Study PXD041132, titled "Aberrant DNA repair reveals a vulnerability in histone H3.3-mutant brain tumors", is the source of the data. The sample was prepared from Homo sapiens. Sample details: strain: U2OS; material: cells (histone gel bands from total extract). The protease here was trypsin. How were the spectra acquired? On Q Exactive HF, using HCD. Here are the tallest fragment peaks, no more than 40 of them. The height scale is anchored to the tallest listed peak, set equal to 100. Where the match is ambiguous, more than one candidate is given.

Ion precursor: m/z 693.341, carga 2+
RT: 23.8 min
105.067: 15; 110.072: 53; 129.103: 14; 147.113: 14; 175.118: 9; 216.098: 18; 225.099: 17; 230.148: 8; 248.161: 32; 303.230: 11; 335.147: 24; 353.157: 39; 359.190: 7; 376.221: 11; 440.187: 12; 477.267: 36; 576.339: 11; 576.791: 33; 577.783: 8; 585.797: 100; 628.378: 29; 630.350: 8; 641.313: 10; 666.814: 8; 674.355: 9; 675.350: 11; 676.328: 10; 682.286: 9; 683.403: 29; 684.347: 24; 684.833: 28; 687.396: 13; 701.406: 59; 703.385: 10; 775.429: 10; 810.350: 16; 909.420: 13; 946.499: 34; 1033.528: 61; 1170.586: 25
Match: SQHSGNAQVTQTK
ID confidence: 99%
Explained intensity: 72%
Bond coverage: 10 of 12
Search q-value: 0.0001
Organism: Homo sapiens
Order taken from the database: S1-Q2, G5-N6
Peak annotations:
- 147.11: y1
- 248.16: y2
- 376.22: y3
- 477.27: y4
- 576.34: y5
- 775.43: y7
- 946.50: y9
- 1033.53: y10
- 1170.59: y11
- 585.80: y11++
- 216.10: b2
- 353.16: b3
- 440.19: b4
- 682.29: b7
- 810.35: b8
- 909.42: b9
- 129.10: y1-H2O
- 230.15: y2-H2O
- 359.19: y3-NH3
- 576.79: y11-H2O++
- 641.31: y12-NH3++
- 335.15: b3-H2O
- 684.83: precursor-NH3++
- 225.10: internal-HS
- 110.07: imm H